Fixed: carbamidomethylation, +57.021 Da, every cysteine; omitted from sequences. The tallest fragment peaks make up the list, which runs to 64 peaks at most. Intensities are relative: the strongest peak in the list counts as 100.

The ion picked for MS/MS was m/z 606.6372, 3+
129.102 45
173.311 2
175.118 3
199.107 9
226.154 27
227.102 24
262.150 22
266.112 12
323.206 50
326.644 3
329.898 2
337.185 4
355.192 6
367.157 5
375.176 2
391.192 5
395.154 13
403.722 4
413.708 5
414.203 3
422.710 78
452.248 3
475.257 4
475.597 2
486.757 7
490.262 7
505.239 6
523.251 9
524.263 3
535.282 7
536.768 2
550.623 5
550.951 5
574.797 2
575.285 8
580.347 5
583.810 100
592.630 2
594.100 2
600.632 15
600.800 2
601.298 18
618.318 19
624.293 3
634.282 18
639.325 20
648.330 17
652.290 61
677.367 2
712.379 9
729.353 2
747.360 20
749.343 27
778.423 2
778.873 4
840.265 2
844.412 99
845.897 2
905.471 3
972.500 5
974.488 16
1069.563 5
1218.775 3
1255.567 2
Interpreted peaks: 175.118 = y1 | 262.150 = y2 | 391.192 = y3 | 490.262 = y4 | 618.318 = y5 | 747.360 = y6 | 844.412 = y7 | 422.710 = y7++ | 972.500 = y8 | 486.757 = y8++ | 1069.563 = y9 | 535.282 = y9++ | 583.810 = y10++ | 648.330 = y11++ | 712.379 = y12++ | 550.623 = y14+++ | 266.112 = b3 | 395.154 = b4 | 523.251 = b5 | 652.290 = b6 | 749.343 = b7 | 375.176 = b7++ | 974.488 = b9 | 600.800 = b11++ | 778.873 = b14++ | 729.353 = y6-H2O | 413.708 = y7-H2O++ | 639.325 = y11-H2O++ | 505.239 = b5-H2O | 634.282 = b6-H2O | 367.157 = a4 | 624.293 = a6 | 600.632 = precursor-H2O+++ | 199.107 = internal PE-CO | 226.154 = internal PK | 227.102 = internal PE | 323.206 = internal PPK | 452.248 = internal KEPP
Match: (pyro)-QGPEKEPPKPEQVESR
P(correct): 99%
PTMs: cyclisation to pyroglutamate on the N-terminus | Calculated monoisotopic mass: 1816.8955 Da | Mass error: -3.2 ppm | Intensity explained: 84% | Bond coverage: 14 of 15 | Species: Homo sapiens

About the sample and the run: The sample derives from Homo sapiens. The technique used to fragment the peptides was HCD.